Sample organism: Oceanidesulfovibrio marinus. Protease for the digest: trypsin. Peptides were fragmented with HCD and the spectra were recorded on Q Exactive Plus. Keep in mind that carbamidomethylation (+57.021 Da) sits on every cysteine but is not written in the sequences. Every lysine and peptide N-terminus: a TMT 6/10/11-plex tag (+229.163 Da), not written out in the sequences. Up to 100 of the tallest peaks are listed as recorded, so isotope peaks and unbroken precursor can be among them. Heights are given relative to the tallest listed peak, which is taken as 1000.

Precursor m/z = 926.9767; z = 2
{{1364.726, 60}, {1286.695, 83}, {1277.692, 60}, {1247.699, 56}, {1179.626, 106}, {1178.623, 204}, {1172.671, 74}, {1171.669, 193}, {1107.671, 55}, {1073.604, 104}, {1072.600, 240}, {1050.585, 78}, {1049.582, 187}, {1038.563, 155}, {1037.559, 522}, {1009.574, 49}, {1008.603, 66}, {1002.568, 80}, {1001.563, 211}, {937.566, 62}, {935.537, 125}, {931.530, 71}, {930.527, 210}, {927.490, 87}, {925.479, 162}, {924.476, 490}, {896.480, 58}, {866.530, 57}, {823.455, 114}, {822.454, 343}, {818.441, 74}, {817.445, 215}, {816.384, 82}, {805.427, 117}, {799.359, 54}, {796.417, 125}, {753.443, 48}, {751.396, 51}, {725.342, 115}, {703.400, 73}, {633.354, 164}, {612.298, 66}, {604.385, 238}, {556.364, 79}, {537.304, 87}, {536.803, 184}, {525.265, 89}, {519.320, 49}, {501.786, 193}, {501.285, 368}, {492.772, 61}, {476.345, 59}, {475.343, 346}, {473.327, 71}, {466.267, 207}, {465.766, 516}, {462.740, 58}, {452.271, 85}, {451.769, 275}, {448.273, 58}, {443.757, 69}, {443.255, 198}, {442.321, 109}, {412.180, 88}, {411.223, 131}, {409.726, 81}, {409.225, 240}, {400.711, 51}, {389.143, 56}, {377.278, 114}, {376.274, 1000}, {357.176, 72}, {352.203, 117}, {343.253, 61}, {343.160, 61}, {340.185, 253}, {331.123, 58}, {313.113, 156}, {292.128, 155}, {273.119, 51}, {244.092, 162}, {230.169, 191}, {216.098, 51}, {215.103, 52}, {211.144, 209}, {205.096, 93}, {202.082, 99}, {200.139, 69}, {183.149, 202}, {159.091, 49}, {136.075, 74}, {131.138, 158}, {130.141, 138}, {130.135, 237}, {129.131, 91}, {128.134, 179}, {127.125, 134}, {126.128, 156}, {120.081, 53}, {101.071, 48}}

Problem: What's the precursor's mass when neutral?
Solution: Mass (neutral) 1851.939 Da, computed as (m/z − 1.00728) × 2.

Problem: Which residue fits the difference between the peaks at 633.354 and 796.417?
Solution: Gap of 163.063 observed, consistent with residue mass 163.063 for tyrosine (Y).

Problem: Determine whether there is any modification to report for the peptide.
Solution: No modifications to list.

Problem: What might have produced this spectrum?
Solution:
1. FAANYQLPIEANSW - very high, 99%

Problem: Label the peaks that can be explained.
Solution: 205.096: y1; 292.128: y2; 816.384: y7; 448.273: b2; 633.354: b4; 796.417: b5; 924.476: b6; 1037.559: b7; 1247.699: b9; 389.143: y3-NH3; 799.359: y7-NH3; 896.480: a6; 101.071: Q immonium; 120.081: F immonium; 136.075: Y immonium; 159.091: W immonium; 230.169: tag ion; 126.128: tag reporter; 127.125: tag reporter; 128.134: tag reporter; 129.131: tag reporter; 130.135: tag reporter; 130.141: tag reporter; 131.138: tag reporter; 925.479: b6+i; 1038.563: b7+i

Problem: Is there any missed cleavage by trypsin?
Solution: None present.

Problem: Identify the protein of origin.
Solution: HD family phosphohydrolase (DQK91_03820, A0A6P1ZL16), residues 163 to 176.

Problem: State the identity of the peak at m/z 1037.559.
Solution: m/z 1037.559 is b7: the first 7 residues (FAANYQL), charge 1+.